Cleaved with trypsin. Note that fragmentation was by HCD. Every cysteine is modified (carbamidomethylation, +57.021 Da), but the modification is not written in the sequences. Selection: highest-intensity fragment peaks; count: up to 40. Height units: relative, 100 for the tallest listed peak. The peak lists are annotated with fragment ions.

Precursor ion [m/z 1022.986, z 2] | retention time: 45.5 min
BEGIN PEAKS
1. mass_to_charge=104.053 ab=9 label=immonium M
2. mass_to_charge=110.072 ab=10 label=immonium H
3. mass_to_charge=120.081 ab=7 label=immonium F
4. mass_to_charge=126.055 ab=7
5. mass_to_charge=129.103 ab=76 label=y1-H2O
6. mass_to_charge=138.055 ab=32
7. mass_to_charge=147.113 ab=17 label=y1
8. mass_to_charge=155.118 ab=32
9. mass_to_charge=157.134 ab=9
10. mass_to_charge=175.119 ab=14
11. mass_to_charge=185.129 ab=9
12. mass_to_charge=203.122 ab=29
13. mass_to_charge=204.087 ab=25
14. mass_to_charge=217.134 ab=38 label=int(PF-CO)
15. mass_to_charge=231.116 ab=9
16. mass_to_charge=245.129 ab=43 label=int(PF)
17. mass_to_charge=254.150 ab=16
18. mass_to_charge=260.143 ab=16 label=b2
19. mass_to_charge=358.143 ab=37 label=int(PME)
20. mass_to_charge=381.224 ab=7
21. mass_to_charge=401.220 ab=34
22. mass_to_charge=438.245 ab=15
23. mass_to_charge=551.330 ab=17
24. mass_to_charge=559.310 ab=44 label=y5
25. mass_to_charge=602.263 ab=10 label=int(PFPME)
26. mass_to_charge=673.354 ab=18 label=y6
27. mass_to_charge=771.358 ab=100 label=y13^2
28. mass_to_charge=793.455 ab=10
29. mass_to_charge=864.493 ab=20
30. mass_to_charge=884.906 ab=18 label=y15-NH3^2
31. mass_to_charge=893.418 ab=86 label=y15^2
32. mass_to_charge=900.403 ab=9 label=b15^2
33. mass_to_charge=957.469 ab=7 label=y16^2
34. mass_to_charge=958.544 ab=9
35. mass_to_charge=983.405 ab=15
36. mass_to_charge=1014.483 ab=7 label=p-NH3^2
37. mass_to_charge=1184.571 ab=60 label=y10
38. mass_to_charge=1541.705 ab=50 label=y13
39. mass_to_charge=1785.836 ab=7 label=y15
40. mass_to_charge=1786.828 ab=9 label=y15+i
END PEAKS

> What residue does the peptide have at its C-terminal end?
Lysine [K].

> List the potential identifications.
MKPFPMEPYNHNPSEVK
Certainty: 99%
Alternatives: nothing close